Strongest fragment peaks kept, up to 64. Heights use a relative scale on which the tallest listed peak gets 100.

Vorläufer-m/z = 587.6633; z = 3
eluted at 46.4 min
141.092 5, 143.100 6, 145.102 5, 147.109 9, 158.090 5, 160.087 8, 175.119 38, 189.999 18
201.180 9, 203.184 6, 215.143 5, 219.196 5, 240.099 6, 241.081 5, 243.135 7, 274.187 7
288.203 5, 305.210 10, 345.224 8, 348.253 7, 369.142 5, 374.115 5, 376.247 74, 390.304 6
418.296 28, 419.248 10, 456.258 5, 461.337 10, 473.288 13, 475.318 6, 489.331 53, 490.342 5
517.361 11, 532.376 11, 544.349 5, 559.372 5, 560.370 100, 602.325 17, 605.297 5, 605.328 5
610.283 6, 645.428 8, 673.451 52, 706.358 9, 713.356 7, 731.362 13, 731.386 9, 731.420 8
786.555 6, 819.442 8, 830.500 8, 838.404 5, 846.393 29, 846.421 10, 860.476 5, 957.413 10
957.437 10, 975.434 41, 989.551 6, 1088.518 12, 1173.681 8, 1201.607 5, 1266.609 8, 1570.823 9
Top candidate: (itraq8)-ALALLEDEEQAVR (prob. 0.90)
Elemental formula: C69[13C]7H129N20[15N]O26
Theoretical neutral mass: 1759.9623 Da
Precursor error: +3.3 ppm
Matched intensity: 63%
Bond coverage: 12 of 12
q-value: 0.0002
From protein: Extended synaptotagmin-2 (Esyt2, Q3TZZ7)
Location: 87-99
Protein's organism: Mus musculus
Fragment matches: {"175.119": "y1+", "274.187": "y2+", "345.224": "y3+", "473.288": "y4+", "602.325": "y5+", "731.362": "y6+", "846.393": "y7+", "975.434": "y8+", "1088.518": "y9+", "1201.607": "y10+", "376.247": "b1+", "489.331": "b2+", "560.370": "b3+", "673.451": "b4+", "158.090": "y1-NH3+", "456.258": "y4-NH3+", "713.356": "y6-H2O+", "957.437": "y8-H2O+", "348.253": "a1+", "461.337": "a2+", "532.376": "a3+", "243.135": "int(LE)", "305.210": "tag ion"}

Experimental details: This sample is of Mus musculus origin. Cell pellets after 24 h inhibitor or DMSO treatment; tryptic digestion, iTRAQ 8-plex labelling, peptide fractionation, LC-MS/MS on TripleTOF 5600, quantification with ProteinPilot. The sample: material: cultured fibroblast cells; time: 24 h treatment; medium: DMEM with 10% fetal bovine serum; mixed in run: normal NIH-3T3 and Ras-transformed NIH-3T3 cells treated with vehicle (DMSO), geldanamycin, PU-H71 or pochoxime A. Digestion was done with trypsin. The instrument was TripleTOF 5600.